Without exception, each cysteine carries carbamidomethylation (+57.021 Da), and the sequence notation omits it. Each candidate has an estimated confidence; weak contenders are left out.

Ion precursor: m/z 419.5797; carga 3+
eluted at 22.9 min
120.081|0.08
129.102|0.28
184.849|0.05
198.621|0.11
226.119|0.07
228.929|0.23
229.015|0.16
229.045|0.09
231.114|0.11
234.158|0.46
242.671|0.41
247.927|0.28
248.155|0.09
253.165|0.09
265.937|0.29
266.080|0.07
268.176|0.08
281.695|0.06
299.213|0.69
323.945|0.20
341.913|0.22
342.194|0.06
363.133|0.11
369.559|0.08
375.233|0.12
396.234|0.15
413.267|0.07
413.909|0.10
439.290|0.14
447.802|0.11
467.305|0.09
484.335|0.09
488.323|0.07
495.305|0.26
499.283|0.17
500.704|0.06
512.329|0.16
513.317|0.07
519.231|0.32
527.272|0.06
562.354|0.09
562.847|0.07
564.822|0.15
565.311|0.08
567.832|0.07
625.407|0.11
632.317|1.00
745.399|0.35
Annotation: 266.080: y2 | 363.133: y3 | 519.231: y4 | 632.317: y5 | 745.399: y6 | 564.822: y9^2+ | 413.267: b3 | 512.329: b4 | 625.407: b5 | 447.802: b7^2+ | 268.176: b2-NH3 | 396.234: b3-NH3 | 198.621: b3-NH3^2+ | 495.305: b4-NH3 | 248.155: b4-NH3^2+ | 439.290: b7-NH3^2+ | 567.832: b9-NH3^2+ | 484.335: a4 | 413.909: p-NH3^3+ | 527.272: IRPC internal
Rank 1: KRQVLIRPCS 99%
Modifications: only the fixed ones
Molecular formula: C53H97N19O14S
Calculated monoisotopic mass: 1255.7183 Da
Precursor error: -0.8 ppm
Backbone bonds with an ion: 7 of 9
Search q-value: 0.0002
From protein: Small ribosomal subunit protein uS8 (RPS15A, P62244)
Observed mass: 1255.717 Da
Residues whose order the peaks leave open: R2-Q3, C9-S10

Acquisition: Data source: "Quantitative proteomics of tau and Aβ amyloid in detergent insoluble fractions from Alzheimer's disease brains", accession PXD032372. Sample from Homo sapiens. Conditions of this sample: material: frontal cortex; clinical group: Alzheimer's disease. Protease: Lys-N. Data were collected with HCD fragmentation on Orbitrap Eclipse.